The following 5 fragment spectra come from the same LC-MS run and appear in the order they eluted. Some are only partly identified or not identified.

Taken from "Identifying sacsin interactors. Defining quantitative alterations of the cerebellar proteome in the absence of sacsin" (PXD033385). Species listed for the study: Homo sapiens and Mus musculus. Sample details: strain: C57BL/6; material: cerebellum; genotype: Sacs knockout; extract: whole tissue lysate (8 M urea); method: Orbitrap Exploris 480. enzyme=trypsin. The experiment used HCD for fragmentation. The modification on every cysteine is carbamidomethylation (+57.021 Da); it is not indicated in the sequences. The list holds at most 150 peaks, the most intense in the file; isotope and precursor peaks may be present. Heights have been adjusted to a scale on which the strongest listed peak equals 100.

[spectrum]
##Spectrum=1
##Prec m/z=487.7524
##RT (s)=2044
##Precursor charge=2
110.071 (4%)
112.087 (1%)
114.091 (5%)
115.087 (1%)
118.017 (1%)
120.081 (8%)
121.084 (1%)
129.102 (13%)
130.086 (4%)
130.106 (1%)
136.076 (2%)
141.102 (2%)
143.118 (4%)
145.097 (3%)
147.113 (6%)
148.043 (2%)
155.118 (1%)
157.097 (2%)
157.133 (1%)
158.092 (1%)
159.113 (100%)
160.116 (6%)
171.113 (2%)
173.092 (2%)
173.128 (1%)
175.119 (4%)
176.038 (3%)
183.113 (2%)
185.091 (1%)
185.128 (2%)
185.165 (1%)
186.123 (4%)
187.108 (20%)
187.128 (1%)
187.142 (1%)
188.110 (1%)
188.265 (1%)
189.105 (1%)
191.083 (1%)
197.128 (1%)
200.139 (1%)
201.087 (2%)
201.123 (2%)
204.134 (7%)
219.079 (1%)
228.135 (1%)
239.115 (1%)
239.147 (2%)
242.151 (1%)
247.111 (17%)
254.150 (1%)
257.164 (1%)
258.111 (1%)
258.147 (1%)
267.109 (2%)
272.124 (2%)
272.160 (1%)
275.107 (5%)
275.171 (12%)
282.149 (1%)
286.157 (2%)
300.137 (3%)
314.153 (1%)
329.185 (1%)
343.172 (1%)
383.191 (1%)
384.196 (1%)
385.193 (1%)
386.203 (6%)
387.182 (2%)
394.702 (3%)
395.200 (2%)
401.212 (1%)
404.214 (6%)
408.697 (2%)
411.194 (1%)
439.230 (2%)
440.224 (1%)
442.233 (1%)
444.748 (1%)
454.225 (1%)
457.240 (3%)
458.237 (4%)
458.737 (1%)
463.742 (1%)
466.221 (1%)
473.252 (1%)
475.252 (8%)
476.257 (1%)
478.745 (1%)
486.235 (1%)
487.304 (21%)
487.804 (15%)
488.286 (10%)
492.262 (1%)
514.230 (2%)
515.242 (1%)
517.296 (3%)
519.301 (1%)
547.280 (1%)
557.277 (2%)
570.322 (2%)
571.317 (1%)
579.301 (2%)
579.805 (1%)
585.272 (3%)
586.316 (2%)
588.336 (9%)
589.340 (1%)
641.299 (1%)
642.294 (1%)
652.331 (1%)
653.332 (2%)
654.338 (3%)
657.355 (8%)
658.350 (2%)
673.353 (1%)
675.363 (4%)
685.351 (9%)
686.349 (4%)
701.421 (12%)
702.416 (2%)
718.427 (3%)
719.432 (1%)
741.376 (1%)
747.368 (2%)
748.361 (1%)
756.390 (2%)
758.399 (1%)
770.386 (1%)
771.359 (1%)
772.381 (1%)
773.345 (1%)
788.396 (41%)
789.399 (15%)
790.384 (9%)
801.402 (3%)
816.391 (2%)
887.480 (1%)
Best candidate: SVMS(-h2o)LAEAGK (medium, 75%)
Peak identities: [(129.102, "y1-H2O"), (130.086, "y1-NH3"), (130.106, "y1-H2O+i"), (147.113, "y1"), (155.118, "int. S(-h2o)L-CO"), (157.133, "int. LA-CO"), (159.113, "a2"), (160.116, "a2+i"), (173.092, "int. AE-CO"), (183.113, "int. S(-h2o)L"), (185.128, "int. LA"), (186.123, "y2-H2O"), (187.108, "b2"), (187.128, "y2-H2O+i"), (188.110, "b2+i"), (201.087, "int. AE"), (204.134, "y2"), (254.150, "int. S(-h2o)LA"), (258.111, "int. EAG"), (258.147, "y3-NH3"), (272.124, "int. AEA"), (275.171, "y3"), (286.157, "y6-NH3²⁺"), (300.137, "b3-H2O"), (314.153, "int. MS(-h2o)L"), (329.185, "y7²⁺"), (383.191, "int. S(-h2o)LAE"), (385.193, "int. MS(-h2o)LA"), (386.203, "y4-H2O"), (394.702, "y8²⁺"), (395.200, "y8²⁺+i"), (404.214, "y4"), (457.240, "y5-H2O"), (475.252, "y5"), (476.257, "y5+i"), (478.745, "precursor-H2O²⁺"), (570.322, "y6-H2O"), (588.336, "y6"), (589.340, "y6+i"), (657.355, "y7"), (770.386, "y8-H2O"), (788.396, "y8"), (789.399, "y8+i")]

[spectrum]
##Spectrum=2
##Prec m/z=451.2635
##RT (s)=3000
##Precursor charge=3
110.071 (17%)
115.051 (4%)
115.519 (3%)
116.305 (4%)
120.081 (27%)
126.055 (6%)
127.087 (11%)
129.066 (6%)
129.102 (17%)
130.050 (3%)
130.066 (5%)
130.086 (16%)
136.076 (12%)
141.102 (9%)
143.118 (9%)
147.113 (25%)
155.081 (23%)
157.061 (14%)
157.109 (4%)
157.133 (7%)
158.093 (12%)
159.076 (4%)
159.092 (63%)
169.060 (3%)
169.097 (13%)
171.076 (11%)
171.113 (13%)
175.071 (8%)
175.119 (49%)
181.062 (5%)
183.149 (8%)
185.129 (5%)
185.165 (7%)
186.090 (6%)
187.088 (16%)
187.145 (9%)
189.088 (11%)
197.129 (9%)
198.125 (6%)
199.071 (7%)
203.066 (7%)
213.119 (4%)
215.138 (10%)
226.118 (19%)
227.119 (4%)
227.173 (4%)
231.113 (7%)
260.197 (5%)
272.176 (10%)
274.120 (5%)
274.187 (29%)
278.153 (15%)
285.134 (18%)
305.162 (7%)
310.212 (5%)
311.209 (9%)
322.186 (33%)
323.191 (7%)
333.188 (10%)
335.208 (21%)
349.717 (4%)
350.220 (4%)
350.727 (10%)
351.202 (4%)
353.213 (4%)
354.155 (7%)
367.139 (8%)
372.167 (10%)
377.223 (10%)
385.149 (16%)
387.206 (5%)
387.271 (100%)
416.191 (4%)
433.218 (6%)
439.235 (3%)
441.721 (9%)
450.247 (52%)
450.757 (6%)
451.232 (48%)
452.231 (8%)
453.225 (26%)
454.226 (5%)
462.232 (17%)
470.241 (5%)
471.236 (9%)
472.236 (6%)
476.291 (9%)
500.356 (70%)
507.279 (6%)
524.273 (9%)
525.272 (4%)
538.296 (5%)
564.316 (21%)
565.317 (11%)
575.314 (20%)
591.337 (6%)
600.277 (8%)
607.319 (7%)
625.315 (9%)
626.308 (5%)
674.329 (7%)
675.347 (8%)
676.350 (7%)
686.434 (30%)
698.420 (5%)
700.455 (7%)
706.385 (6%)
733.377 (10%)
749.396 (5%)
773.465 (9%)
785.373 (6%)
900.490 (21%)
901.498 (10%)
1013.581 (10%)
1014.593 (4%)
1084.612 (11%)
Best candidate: LGPALAT(-h2o)GNVVVMK (very low, 35%)
Peak identities: [(129.102, "y1-H2O"), (130.086, "y1-NH3"), (143.118, "a2"), (147.113, "y1"), (171.113, "b2"), (278.153, "y2"), (377.223, "y3"), (476.291, "y4"), (591.337, "y12²⁺"), (900.490, "y9"), (901.498, "y9+i"), (1013.581, "y10"), (1014.593, "y10+i"), (1084.612, "y11")]

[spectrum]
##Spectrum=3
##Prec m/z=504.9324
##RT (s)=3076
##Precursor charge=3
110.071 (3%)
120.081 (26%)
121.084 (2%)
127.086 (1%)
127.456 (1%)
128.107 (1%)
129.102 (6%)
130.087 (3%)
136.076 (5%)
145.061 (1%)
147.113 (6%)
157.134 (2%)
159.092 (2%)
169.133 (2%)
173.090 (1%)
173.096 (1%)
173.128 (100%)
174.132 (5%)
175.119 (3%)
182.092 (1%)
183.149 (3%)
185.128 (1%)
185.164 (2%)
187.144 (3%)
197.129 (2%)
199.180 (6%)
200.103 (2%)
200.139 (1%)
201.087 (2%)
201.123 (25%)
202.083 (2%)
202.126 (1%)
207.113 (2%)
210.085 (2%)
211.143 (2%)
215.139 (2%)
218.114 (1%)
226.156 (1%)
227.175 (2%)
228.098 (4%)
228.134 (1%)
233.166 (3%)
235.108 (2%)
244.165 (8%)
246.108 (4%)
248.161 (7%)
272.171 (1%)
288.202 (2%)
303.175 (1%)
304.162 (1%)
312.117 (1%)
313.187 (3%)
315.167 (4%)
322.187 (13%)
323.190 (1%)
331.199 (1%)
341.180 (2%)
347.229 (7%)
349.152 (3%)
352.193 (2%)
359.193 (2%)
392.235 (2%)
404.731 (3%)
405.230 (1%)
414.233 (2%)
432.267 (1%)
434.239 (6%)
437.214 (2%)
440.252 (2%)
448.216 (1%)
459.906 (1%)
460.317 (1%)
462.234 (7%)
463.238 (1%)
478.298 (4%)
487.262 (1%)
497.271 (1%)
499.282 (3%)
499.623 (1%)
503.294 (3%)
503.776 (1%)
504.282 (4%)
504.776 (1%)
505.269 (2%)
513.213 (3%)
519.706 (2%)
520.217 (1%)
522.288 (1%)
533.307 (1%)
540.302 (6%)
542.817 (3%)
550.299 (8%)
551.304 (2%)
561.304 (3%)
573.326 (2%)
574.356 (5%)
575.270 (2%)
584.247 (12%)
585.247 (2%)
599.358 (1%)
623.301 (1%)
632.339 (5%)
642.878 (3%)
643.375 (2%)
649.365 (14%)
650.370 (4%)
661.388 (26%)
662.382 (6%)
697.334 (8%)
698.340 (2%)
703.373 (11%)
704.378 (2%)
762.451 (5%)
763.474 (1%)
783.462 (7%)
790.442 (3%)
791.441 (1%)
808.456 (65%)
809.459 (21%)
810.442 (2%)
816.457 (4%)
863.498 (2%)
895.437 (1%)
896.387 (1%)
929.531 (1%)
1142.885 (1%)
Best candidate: unidentified

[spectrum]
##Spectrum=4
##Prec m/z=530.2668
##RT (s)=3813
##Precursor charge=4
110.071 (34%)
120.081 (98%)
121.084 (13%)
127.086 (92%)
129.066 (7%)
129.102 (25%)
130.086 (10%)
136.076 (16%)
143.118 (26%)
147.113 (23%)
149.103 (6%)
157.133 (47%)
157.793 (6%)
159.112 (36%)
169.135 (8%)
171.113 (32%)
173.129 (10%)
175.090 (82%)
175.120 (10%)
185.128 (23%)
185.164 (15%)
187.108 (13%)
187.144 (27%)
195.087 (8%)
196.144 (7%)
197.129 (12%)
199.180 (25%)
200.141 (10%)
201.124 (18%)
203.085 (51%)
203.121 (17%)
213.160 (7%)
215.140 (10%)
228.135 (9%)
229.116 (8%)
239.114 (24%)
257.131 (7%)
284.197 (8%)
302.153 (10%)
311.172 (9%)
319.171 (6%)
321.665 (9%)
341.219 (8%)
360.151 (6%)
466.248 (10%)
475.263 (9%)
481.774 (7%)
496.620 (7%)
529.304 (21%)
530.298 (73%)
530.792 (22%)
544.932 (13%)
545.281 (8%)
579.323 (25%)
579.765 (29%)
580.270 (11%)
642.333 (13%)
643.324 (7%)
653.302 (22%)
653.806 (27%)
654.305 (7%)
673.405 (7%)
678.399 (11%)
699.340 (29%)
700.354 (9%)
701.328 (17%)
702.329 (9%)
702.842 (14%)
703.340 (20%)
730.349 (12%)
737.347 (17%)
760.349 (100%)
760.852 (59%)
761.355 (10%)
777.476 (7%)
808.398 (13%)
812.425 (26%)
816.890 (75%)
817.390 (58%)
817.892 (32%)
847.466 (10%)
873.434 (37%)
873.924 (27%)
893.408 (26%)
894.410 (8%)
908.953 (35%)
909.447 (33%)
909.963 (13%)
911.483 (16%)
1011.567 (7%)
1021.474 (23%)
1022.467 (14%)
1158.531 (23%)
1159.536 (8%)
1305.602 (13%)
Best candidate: AMVALIDVFHQYSGRE(-h2o)GDK (low, 40%) / AMVALIDVFHQYSGREGD(-h2o)K (very low, 35%) / AMVALIDVFHQYS(-h2o)GREGDK (very low, 10%)
Peak identities (first sequence): [(110.071, "imm H"), (120.081, "imm F"), (121.084, "imm F+i"), (129.102, "y1-H2O"), (130.086, "y1-NH3"), (136.076, "imm Y"), (143.118, "int. VA-CO"), (147.113, "y1"), (157.133, "int. AL-CO"), (171.113, "int. VA"), (175.090, "a2"), (185.128, "int. AL"), (201.124, "int. ID-CO"), (203.085, "b2"), (229.116, "int. ID"), (284.197, "int. VAL"), (302.153, "b3"), (544.932, "y14³⁺"), (579.765, "y10²⁺"), (580.270, "y10²⁺+i"), (643.324, "y6"), (653.302, "y11²⁺"), (653.806, "y11²⁺+i"), (654.305, "y11²⁺+2i"), (702.842, "y12²⁺"), (703.340, "y12²⁺+i"), (730.349, "y7"), (760.349, "y13²⁺"), (760.852, "y13²⁺+i"), (761.355, "y13²⁺+2i"), (816.890, "y14²⁺"), (817.390, "y14²⁺+i"), (817.892, "y14²⁺+2i"), (873.434, "y15²⁺"), (893.408, "y8"), (894.410, "y8+i"), (908.953, "y16²⁺"), (909.447, "y16²⁺+i"), (1021.474, "y9"), (1158.531, "y10"), (1159.536, "y10+i"), (1305.602, "y11")]

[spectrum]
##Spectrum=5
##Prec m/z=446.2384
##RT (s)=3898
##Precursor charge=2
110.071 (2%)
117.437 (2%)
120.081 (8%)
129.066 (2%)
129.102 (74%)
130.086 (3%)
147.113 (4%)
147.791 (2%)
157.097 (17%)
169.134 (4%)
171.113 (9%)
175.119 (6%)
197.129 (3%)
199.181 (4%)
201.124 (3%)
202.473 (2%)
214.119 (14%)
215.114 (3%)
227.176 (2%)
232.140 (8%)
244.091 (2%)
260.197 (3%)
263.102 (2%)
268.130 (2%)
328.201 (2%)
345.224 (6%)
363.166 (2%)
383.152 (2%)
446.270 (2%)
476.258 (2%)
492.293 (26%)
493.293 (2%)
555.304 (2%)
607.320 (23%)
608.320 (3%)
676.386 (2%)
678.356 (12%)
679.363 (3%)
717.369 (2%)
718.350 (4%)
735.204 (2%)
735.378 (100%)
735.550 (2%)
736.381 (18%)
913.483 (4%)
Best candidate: (carb)-IGADFLGR (fairly high, 85%) / (carb)-LGADFIGR (very low, 5%)
Peak identities (first sequence): [(120.081, "imm F"), (129.066, "int. GA"), (129.102, "a1"), (157.097, "b1"), (171.113, "int. LG"), (175.119, "y1"), (214.119, "b2"), (215.114, "y2-NH3"), (232.140, "y2"), (244.091, "int. GAD"), (263.102, "int. DF"), (328.201, "y3-NH3"), (345.224, "y3"), (492.293, "y4"), (493.293, "y4+i"), (607.320, "y5"), (608.320, "y5+i"), (678.356, "y6"), (679.363, "y6+i"), (718.350, "y7-NH3"), (735.378, "y7"), (736.381, "y7+i")]